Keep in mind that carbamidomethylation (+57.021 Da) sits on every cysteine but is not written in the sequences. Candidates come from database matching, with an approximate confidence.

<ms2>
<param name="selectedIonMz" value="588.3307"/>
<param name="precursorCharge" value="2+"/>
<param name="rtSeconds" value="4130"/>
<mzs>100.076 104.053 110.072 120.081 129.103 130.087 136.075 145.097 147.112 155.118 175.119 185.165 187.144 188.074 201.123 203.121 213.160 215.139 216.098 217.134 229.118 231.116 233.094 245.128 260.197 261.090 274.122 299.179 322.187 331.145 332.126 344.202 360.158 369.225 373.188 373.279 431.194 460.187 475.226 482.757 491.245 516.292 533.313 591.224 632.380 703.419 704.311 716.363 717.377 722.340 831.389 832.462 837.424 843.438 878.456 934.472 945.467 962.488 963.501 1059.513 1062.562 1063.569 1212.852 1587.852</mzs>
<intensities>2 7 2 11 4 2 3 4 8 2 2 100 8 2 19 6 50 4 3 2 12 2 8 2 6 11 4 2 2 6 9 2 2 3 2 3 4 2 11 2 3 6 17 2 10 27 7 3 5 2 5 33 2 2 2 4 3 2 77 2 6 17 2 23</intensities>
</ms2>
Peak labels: 147.11 (y1 +K); 260.20 (y2 +L); 373.28 (y3 +I); 533.31 (y4 +C); 632.38 (y5 +V); 703.42 (y6 +A); 832.46 (y7 +E); 963.50 (y8 +M); 1062.56 (y9 +V); 213.16 (b2 +IV); 344.20 (b3 +M); 129.10 (y1-H2O); 130.09 (y1-NH3); 516.29 (y4-NH3); 185.17 (a2); 203.12 (internal VM-CO); 231.12 (internal VM); 233.09 (internal ME-CO); 261.09 (internal ME); 274.12 (internal CI); 331.15 (internal AVC); 332.13 (internal MEA); 360.16 (internal VME); 373.19 (internal VCI); 431.19 (internal VMEA); 460.19 (internal EAVC); 104.05 (Imm-M)
Peptide candidates:
#1 IVMEAVCILK 0.99
PTMs: only the fixed ones; Formula: C52H94N12O14S2; Precursor error: +1.2 ppm; Explained intensity: 70%; Backbone bonds with an ion: 9 of 9; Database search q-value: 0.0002; Taxon: Drosophila melanogaster; Neutral mass: 1174.647 Da; Stretches of unproven order: none

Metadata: Sample organism: Drosophila melanogaster. Sample conditions: strain: w1118; material: sperm from seminal vesicles; time: 7 days old; medium: cornmeal medium. Proteins were proteolysed with trypsin. Acquired on Q Exactive.